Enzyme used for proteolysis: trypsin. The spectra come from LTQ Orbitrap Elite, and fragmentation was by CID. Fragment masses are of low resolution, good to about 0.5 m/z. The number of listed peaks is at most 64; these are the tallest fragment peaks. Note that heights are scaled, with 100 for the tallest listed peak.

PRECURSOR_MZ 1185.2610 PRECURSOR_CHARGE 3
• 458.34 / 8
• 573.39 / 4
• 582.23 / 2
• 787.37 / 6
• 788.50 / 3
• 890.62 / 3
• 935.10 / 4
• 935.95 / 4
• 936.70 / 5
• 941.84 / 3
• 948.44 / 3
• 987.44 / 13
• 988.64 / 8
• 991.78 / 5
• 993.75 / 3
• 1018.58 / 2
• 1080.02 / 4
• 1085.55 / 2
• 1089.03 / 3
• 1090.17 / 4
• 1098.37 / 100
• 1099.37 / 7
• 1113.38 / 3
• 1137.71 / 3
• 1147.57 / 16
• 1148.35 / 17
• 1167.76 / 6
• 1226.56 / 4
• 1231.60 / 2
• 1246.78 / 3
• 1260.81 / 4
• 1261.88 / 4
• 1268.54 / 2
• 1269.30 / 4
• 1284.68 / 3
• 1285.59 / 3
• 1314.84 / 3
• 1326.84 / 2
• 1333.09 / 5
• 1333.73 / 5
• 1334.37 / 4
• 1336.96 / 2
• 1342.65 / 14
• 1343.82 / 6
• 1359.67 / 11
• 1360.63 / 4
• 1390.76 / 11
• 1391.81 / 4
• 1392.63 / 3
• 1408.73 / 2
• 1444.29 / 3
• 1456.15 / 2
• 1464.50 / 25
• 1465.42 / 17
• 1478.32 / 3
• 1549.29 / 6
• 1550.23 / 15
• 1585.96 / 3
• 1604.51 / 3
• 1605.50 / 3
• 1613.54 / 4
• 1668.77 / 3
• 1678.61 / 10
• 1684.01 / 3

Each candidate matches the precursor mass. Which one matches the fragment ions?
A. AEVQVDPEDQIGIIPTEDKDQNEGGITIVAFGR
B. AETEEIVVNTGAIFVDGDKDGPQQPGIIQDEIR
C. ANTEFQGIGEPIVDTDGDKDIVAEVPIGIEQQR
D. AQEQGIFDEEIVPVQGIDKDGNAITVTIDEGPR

D
The b and y ions that match come to 2 for A, 5 for B, 2 for C and 21 for D.

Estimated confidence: high, 99%
What each peak is: 458.34 [y4], 573.39 [y5], 787.37 [y7], 987.44 [y9], 1342.65 [y13], 1585.96 [y15], 935.95 [y18++], 1098.37 [y21++], 1390.76 [y26++], 1464.50 [y27++], 1018.58 [b9], 1359.67 [b12], 1147.57 [b10 or y22++], 788.50 [y7 isotope], 988.64 [y9 isotope], 1343.82 [y13 isotope], 1360.63 [b12 isotope]